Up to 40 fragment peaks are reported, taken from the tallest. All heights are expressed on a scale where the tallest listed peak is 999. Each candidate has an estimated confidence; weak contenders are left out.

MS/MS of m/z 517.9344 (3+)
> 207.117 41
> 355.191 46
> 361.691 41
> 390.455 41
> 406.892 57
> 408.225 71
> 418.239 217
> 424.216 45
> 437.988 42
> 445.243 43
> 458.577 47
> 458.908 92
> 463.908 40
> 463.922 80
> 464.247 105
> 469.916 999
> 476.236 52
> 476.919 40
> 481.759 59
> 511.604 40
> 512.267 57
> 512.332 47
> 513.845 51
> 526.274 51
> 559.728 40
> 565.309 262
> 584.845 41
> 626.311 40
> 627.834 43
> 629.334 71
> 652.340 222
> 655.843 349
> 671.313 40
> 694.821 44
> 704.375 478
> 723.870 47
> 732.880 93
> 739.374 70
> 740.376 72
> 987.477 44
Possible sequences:
1. SGPGARISSSSFSRVG: 99%
Monoisotopic mass: 1550.7801 Da
Cleavages seen: 8 of 15
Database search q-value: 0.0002
Protein match: Keratin, type II cytoskeletal 8 (Krt8, P11679)
Residues: 27-42
Protein's organism: Mus musculus
Marked peaks: y4 418.239; y14+++ 469.916; b6 526.274; y5 565.309; y6 652.340; y13++ 655.843; y14++ 704.375; y15-H2O++ 723.870; y15++ 732.880; y7 739.374; b11 987.477

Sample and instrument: Source organism: Mus musculus. Conditions of this sample: material: kidney; extract: endogenous peptide extract. No digest: the peptides were measured without adding a protease. Spectrometer: timsTOF HT.